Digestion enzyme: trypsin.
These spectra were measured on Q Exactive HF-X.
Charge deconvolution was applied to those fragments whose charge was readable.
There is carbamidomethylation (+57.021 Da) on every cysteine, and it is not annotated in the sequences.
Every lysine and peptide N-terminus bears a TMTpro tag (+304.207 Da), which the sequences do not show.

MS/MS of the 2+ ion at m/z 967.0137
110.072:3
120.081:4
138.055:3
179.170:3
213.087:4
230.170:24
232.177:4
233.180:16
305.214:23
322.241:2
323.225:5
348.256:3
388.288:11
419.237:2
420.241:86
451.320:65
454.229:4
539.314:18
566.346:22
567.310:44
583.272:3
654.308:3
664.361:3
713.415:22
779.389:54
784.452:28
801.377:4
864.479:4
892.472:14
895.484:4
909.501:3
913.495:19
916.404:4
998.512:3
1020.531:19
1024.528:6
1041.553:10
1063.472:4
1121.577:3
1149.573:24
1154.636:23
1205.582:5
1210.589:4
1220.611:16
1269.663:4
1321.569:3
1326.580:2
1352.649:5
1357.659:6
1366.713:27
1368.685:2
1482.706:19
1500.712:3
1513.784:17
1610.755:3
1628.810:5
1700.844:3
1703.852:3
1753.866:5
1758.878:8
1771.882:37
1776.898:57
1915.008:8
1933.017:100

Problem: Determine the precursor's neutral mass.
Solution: From (m/z − 1.00728) × 2 we get 1932.013 Da.

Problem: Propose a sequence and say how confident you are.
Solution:
#1 DFPDLQEAFDK (prob. 99%)

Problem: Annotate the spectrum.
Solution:
120.081	immonium F
213.087	PD internal
305.214	tag ion
420.241	b1
451.320	y1
454.229	PDLQ internal
539.314	a2
566.346	y2
567.310	b2
583.272	PDLQE internal
654.308	PDLQEA internal
664.361	b3
713.415	y3
779.389	b4
784.452	y4
864.479	a5
892.472	b5
895.484	y5-H2O
913.495	y5
1020.531	b6
1024.528	y6-NH3
1041.553	y6
1121.577	a7
1149.573	b7
1154.636	y7
1220.611	b8
1269.663	y8
1366.713	y9
1482.706	b10
1513.784	y10
1933.017	precursor

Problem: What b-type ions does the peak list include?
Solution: b1, b2, b3, b4, b5, b6, b7, b8 and b10.

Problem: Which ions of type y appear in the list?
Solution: y1, y2, y3, y4, y5, y6, y7, y8, y9 and y10.

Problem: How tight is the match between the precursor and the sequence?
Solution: The calculated m/z is 967.0136, so the error is +0.1 ppm.